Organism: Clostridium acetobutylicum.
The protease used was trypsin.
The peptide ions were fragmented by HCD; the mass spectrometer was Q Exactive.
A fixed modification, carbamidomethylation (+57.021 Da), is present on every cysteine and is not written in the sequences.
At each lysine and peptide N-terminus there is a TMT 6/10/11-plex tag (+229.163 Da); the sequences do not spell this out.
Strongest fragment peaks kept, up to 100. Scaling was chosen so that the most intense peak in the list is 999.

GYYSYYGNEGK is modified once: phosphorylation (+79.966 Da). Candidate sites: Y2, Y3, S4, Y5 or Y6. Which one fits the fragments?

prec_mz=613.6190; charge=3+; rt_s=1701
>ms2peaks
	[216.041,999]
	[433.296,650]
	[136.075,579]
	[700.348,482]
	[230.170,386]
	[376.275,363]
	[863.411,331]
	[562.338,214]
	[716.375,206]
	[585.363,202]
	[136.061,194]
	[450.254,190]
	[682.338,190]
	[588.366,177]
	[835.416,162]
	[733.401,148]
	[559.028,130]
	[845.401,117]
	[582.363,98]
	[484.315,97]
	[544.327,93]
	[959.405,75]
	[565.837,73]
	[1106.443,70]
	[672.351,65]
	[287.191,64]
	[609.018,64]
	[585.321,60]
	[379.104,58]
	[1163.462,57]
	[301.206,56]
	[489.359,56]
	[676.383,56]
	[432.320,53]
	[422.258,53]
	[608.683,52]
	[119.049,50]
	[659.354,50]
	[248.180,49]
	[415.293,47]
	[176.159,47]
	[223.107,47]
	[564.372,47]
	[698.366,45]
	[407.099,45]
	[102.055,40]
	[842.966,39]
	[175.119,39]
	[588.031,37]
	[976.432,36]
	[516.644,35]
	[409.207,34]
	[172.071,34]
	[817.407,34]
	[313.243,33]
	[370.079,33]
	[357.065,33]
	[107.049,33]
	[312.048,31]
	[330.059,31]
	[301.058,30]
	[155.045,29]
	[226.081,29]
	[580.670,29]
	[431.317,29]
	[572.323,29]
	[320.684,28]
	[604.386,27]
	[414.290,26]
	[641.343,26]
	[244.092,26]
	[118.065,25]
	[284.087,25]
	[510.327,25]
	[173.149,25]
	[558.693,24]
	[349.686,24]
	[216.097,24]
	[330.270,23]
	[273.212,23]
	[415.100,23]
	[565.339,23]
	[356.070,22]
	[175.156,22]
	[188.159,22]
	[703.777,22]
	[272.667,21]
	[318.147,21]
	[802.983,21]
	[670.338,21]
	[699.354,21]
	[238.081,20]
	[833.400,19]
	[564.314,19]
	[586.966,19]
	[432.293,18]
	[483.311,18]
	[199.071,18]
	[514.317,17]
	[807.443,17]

The site is Y6: GYYSYY[+79.9663]GNEGK. Y6, not Y5, is consistent with b5 at 863.411 and y6 at 976.432. Supporting ion data: b4 at 700.348, b5 at 863.411 and y6 at 976.432. Fit: Y6, not S4. There is a fit between b4 at 700.348, b5 at 863.411 and y6 at 976.432 and Y6, and none between b4 at 700.348, b5 at 863.411 and y6 at 976.432 and Y3.

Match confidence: confident, 99%
Assigned peaks: imm. E 102.055 | imm. Y 136.075 | int(GN) 172.071 | imm. Y(ph) 216.041 | int(NE-CO) 216.097 | int(NE-H2O) 226.081 | whole tag 230.170 | int(NE) 244.092 | y3-H2O++ 272.667 | b1 287.191 | int(Y[+79.9663]G) 301.058 | y1 376.275 | int(YY[+79.9663]-CO) 379.104 | int(YY[+79.9663]) 407.099 | int(Y[+79.9663]GN) 415.100 | a2 422.258 | y2 433.296 | b2 450.254 | y3-H2O 544.327 | y3 562.338 | a3 585.321 | y4-NH3 659.354 | a4 672.351 | y4 676.383 | b4-H2O 682.338 | b4 700.348 | y5-NH3 716.375 | y5 733.401 | a5 835.416 | b5-H2O 845.401 | b5 863.411 | y6-NH3 959.405 | y6 976.432 | b6 1106.443 | b7 1163.462